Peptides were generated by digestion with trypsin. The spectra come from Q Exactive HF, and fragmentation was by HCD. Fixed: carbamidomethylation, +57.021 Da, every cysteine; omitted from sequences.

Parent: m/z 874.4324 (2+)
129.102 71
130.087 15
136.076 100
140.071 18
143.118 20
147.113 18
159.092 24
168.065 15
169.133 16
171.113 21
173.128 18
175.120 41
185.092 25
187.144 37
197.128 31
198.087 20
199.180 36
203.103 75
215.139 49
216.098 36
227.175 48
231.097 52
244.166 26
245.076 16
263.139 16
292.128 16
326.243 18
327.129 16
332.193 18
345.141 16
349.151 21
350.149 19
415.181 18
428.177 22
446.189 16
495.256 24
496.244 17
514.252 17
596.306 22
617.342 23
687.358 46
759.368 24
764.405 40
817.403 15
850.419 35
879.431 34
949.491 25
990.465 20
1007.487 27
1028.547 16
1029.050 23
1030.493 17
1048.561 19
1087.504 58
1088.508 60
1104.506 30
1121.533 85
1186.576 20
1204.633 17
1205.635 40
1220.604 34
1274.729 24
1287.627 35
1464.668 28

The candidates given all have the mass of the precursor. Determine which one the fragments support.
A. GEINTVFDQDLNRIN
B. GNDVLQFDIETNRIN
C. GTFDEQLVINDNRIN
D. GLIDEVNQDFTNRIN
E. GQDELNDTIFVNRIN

Candidate D, GLIDEVNQDFTNRIN. b and y ions matched in the spectrum: 0 for A, 1 for B, 0 for C, 8 for D and 1 for E.

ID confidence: very strong
Ion assignments:
ion	m/z
a2	143.118
b2	171.113
y5	617.342
y6	764.405
y7	879.431
y8-NH3	990.465
y8	1007.487
y9-NH3	1104.506
y9	1121.533
y10	1220.604
y12	1464.668